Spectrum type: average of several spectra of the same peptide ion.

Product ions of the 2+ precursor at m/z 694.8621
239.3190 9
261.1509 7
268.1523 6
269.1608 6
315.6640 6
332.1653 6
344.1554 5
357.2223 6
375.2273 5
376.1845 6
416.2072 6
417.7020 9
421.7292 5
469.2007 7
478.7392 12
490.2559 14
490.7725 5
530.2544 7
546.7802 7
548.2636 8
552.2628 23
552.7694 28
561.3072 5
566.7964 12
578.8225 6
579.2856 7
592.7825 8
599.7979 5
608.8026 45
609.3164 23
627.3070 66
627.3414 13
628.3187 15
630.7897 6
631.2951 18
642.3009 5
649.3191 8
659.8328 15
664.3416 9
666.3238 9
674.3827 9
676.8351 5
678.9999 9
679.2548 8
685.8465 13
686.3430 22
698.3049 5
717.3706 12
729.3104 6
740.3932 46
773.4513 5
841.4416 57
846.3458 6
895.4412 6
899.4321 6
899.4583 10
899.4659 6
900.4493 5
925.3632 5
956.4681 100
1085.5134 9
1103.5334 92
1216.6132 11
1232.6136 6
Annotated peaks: 375.23 y3 +TVR, 490.26 y4 +D, 627.31 y5 +H, 740.39 y6 +L, 841.44 y7 +T, 956.47 y8 +D, 478.74 y8^2, 1103.53 y9 +F, 552.26 y9^2, 1216.61 y10 +I, 608.80 y10^2, 548.26 b5, 649.32 b6 +T, 899.47 b8 +LH, 357.22 y3-H2O, 1085.51 y9-H2O, 599.80 y10-H2O^2, 530.25 b5-H2O, 631.30 b6-H2O, 685.85 parent-H2O^2, 686.34 parent-NH3^2, 376.18 int IFD, 552.77 y9^2 iso1, 628.32 y5 iso1
Interpretation: ATIFDTLHDTVR
Confidence: very strong
Mods: none; Chemical formula: C61H97N17O20; Explained intensity: 67%; Bonds covered: 8 of 11

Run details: The origin of the sample is Zea mays. Fragmentation was carried out by CID.